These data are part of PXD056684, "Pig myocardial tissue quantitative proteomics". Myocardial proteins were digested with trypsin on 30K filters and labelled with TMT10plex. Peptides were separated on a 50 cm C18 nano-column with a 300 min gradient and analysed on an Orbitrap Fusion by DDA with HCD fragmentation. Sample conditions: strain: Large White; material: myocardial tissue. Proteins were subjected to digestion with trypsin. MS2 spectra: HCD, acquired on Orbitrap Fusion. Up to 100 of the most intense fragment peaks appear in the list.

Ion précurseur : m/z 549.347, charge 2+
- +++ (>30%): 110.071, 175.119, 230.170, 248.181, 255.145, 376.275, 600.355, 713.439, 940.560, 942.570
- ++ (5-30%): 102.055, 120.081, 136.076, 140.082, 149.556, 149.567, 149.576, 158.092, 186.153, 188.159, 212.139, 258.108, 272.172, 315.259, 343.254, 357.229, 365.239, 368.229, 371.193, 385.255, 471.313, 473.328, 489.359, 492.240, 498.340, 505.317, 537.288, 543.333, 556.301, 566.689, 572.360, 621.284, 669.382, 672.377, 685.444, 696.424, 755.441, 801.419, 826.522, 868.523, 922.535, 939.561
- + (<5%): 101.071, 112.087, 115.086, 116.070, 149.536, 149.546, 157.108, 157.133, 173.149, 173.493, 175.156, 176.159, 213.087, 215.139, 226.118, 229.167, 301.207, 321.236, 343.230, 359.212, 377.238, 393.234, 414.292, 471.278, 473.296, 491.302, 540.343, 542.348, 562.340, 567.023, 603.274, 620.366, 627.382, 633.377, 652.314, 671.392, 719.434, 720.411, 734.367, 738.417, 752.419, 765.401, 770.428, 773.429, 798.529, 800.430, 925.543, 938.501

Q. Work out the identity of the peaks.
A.
ion	m/z
y1	175.119
y2	272.172
y3	385.255
y4	498.340
y5	627.382
y6	755.441
b1	343.254
b2	471.313
b3	600.355
b4	713.439
b5	826.522
y1-H2O	157.108
y1-NH3	158.092
y2-NH3	255.145
y3-NH3	368.229
y6-NH3	738.417
a1	315.259
a3	572.360
a4	685.444
a5	798.529
parent-H2O²⁺	540.343
internal QEI	371.193
immonium Q	101.071
immonium E	102.055
immonium R-NH3	112.087
intact tag	230.170

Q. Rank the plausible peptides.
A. (+229.16)-LQEILPR
Conf.: high

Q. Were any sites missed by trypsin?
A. None were missed.